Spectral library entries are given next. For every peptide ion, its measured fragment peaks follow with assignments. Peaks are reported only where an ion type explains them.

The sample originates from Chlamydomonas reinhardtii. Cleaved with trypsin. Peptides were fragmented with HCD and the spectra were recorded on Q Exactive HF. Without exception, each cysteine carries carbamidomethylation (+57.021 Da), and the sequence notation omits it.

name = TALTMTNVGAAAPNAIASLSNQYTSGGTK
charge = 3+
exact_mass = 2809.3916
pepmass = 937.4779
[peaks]
• 200.103 = 11% int GAA
• 216.098 = 20% int GGT
• 248.159 = 12% y2
• 268.167 = 12% b3-H2O
• 283.140 = 100% int APN
• 286.177 = 18% b3
• 299.173 = 10% int NAI
• 305.184 = 10% y3
• 354.179 = 17% int AAPN
• 362.206 = 23% y4
• 369.214 = 15% b4-H2O
• 387.225 = 11% b4
• 396.226 = 11% int PNAI
• 449.237 = 41% y5
• 550.286 = 35% y6
• 713.350 = 27% y7
• 815.401 = 8% b8-NH3
• 824.384 = 12% y8-NH3
• 832.427 = 13% b8
• 841.406 = 10% y8
• 955.455 = 14% y9
• 1042.485 = 40% y10
• 1155.565 = 15% y11
• 1295.614 = 8% y13-H2O
• 1296.628 = 9% b14-NH3
Confidence: 98%

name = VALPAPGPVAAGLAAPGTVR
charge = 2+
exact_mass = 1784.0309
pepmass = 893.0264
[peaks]
• 143.118 = 16% a2
• 158.092 = 19% y1-NH3
• 171.113 = 31% b2
• 175.119 = 100% y1
• 226.119 = 17% int APG
• 240.134 = 11% int AAP
• 242.150 = 16% int VAA
• 254.150 = 10% int GPV
• 268.166 = 27% int PVA
• 282.182 = 15% int ALP
• 297.156 = 10% int AAPG
• 339.202 = 14% int PVAA
• 351.202 = 8% int PGPV
• 529.308 = 17% y5
• 600.344 = 11% y6
• 671.389 = 10% y7
• 784.477 = 8% y8
• 841.492 = 31% y9
• 912.529 = 21% y10
• 983.570 = 29% y11
• 1179.676 = 11% y13
• 1333.764 = 32% y15
• 1501.845 = 8% y17
Confidence: 99%

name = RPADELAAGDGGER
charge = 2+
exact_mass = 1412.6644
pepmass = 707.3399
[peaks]
• 102.055 = 13% imm E
• 112.087 = 48% imm R-NH3
• 141.102 = 6% int PA-CO
• 157.108 = 31% y1-H2O
• 158.092 = 26% y1-NH3
• 169.096 = 7% int PA
• 175.119 = 94% y1
• 187.071 = 14% int AD
• 237.135 = 15% b2-NH3
• 284.122 = 9% int PAD
• 287.133 = 8% y2-NH3
• 401.178 = 14% y4-NH3
• 418.204 = 100% y4
• 422.222 = 7% b4-H2O
• 423.198 = 26% b4-NH3
• 440.226 = 42% b4
• 569.268 = 13% b5
• 698.321 = 14% prec-H2O^2+
• 698.823 = 45% prec-NH3^2+
• 753.393 = 18% b7
• 974.462 = 29% y10
• 979.453 = 11% b10-NH3
• 996.470 = 24% b10
• 1053.499 = 10% b11
• 1089.466 = 9% y11
• 1257.567 = 22% y13
Confidence: 99%

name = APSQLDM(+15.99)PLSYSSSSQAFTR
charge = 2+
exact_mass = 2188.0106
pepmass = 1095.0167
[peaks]
• 157.097 = 7% int PS-CO
• 167.081 = 12% int PS-H2O
• 169.097 = 22% b2
• 175.119 = 35% y1
• 183.149 = 8% int PL-CO
• 185.092 = 13% int PS
• 211.145 = 10% int PL
• 216.098 = 27% int SQ
• 238.118 = 19% b3-H2O
• 242.150 = 11% int QL
• 256.129 = 8% b3
• 259.140 = 11% y2-NH3
• 263.071 = 7% int DM(+15.99)
• 276.167 = 9% y2
• 295.141 = 25% int PSQ-H2O
• 298.177 = 6% int PLS
• 313.151 = 39% int PSQ
• 366.177 = 17% b4-H2O
• 367.161 = 6% b4-NH3
• 384.190 = 15% b4
• 423.235 = 8% y3
• 426.237 = 9% int PSQL
• 497.267 = 7% b5
• 541.263 = 15% int PSQLD
• 612.298 = 10% b6
• 709.360 = 9% y6
• 796.400 = 8% y7
• 883.434 = 14% y8
• 970.456 = 29% y9
• 1133.524 = 29% y10
• 1220.557 = 36% y11
• 1333.657 = 10% y12
• 1412.692 = 12% y13-H2O
• 1430.696 = 100% y13
• 1513.725 = 41% y14-CH4SO
• 1628.757 = 38% y15-CH4SO
• 1741.841 = 9% y16-CH4SO
• 1742.841 = 12% y16-CH4SO M+1
• 1956.923 = 10% y18-CH4SO
Confidence: 99%

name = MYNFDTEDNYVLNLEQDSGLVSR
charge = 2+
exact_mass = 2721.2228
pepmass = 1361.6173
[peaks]
• 217.081 = 8% int DT
• 228.134 = 12% int LN
• 234.124 = 30% int NF-CO
• 258.145 = 9% int SGL
• 262.119 = 28% int NF
• 262.151 = 38% y2
• 267.116 = 60% a2
• 278.114 = 31% int YN
• 295.111 = 22% b2
• 361.218 = 15% y3
• 377.145 = 16% int NFD
• 393.141 = 11% int DNY
• 409.154 = 38% b3
• 460.164 = 9% int TEDN
• 531.325 = 19% y5
• 618.356 = 100% y6
• 733.379 = 14% y7
• 844.420 = 11% y8-NH3
• 861.445 = 37% y8
• 990.484 = 33% y9
• 1103.577 = 27% y10
• 1200.586 = 12% y11-NH3
• 1217.616 = 53% y11
• 1330.696 = 83% y12
• 1429.762 = 40% y13
• 1592.809 = 11% y14
• 1706.868 = 29% y15
• 2051.982 = 19% y18
Confidence: 99%